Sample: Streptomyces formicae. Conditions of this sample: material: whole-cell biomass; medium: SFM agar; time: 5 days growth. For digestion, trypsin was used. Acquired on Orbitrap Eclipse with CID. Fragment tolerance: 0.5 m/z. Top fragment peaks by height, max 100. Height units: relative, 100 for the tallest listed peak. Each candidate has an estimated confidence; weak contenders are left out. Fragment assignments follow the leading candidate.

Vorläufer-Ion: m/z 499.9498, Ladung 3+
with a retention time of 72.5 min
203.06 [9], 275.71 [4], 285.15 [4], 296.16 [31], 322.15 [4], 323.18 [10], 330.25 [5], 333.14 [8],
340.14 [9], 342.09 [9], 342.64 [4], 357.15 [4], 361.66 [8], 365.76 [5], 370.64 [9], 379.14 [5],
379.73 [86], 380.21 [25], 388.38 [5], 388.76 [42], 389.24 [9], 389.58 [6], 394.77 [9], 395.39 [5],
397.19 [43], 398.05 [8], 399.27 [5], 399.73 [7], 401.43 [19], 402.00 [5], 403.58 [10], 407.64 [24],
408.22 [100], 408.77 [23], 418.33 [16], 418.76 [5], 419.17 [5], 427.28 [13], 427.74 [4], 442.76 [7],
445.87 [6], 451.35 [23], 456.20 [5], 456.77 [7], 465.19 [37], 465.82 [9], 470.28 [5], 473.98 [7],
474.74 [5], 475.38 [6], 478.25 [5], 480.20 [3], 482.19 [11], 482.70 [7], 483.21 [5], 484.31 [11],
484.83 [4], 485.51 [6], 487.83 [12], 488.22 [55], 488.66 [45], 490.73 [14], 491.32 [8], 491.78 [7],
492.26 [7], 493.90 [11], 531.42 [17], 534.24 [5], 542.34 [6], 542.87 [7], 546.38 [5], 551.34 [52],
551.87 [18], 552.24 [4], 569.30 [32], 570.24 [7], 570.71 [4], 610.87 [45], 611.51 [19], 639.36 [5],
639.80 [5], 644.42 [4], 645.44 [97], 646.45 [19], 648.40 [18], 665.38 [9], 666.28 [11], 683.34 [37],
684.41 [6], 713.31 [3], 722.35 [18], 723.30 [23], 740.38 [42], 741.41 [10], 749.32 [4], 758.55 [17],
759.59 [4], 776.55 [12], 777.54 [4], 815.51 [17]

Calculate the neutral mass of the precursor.
First m/z − 1.00728, then × 3: 1496.828 Da.

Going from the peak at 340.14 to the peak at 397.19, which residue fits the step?
The residue mass of glycine (G) is 57.02, which matches the gap of 57.05.

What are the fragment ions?
203.06 -> y2 +PS, 340.14 -> y3 +H, 397.19 -> y4 +G, 569.30 -> y6 +AT, 285.15 -> y6++, 683.34 -> y7 +N, 342.09 -> y7++, 740.38 -> y8 +G, 370.64 -> y8++, 427.28 -> y9++ +L, 484.31 -> y10++ +N, 418.33 -> b1 +[TMTpro]-L, 531.42 -> b2 +L, 645.44 -> b3 +N, 758.55 -> b4 +L, 815.51 -> b5 +G, 465.19 -> b6++ +N, 551.34 -> b8++ +AT, 648.40 -> b10++ +GH, 322.15 -> y3-H2O, 480.20 -> y5-H2O, 666.28 -> y7-NH3, 723.30 -> y8-NH3, 398.05 -> y4 isotope, 570.24 -> y6 isotope, 646.45 -> b3 isotope, 684.41 -> y7 isotope, 741.41 -> y8 isotope, 759.59 -> b4 isotope

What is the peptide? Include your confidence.
[TMTpro]-LLNLGNATGHPS
Certainty: 0.99
Alternatives: -

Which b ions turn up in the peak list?
b1, b2, b3, b4, b5, b6, b8 and b10.

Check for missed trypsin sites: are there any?
None present.

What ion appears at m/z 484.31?
The signal at m/z 484.31 corresponds to y10++, namely the last 10 residues (NLGNATGHPS), charge 2+.

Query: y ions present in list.
y2, y3, y4, y6, y7, y8, y9 and y10.